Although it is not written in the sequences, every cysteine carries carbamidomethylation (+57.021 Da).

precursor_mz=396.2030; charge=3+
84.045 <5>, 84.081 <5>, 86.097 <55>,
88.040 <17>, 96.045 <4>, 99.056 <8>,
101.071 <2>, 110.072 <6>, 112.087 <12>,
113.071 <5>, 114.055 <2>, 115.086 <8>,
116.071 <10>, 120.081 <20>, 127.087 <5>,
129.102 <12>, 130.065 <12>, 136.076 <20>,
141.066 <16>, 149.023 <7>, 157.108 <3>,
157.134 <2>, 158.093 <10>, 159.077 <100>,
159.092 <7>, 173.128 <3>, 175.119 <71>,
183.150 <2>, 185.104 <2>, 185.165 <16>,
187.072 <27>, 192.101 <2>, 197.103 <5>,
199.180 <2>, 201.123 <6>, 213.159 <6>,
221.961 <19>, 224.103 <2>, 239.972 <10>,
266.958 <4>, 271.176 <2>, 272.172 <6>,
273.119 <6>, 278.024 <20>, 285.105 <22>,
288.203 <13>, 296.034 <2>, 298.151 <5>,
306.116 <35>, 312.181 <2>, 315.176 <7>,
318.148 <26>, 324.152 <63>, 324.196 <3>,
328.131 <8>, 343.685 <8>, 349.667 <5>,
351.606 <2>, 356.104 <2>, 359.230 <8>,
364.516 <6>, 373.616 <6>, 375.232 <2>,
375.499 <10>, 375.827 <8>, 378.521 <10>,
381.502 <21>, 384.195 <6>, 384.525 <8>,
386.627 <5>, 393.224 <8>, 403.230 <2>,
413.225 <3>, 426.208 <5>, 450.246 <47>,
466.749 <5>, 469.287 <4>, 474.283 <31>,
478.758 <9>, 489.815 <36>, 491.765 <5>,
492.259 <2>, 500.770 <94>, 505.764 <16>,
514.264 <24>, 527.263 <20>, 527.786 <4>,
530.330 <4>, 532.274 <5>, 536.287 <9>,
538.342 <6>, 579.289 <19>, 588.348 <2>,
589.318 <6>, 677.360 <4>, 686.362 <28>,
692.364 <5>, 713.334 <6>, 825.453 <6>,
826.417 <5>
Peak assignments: 175.119 is y1; 288.203 is y2; 474.283 is y3; 686.362 is y5; 343.685 is y5++; 450.246 is y7++; 500.770 is y8++; 536.287 is y9++; 187.072 is b2; 157.108 is y1-H2O; 158.093 is y1-NH3; 271.176 is y2-NH3; 413.225 is y6-NH3++; 491.765 is y8-H2O++; 492.259 is y8-NH3++; 88.040 is a1; 159.077 is a2; 315.176 is internal-TGR; 426.208 is internal-GRPD; 86.097 is imm. L/I; 112.087 is imm. R-NH3; 159.092 is imm. W
Candidate peptides:
- DATGRPDWLR: almost certain, 99%
PTMs: none; Calculated mass: 1185.5891 Da; Mass error: -1.6 ppm; Share of listed intensity explained: 43%; Bonds covered: 7 of 9; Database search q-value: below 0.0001; Protein's organism: Frankia alni; Precursor neutral mass: 1185.587 Da; Order not fixed by the main ion series: G4-R5, P6-D7

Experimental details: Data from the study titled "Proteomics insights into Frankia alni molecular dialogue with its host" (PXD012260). The sample derives from Frankia alni ACN14a. Sample details: strain: ACN14a. The peptides result from digestion with trypsin. Recorded on Q Exactive.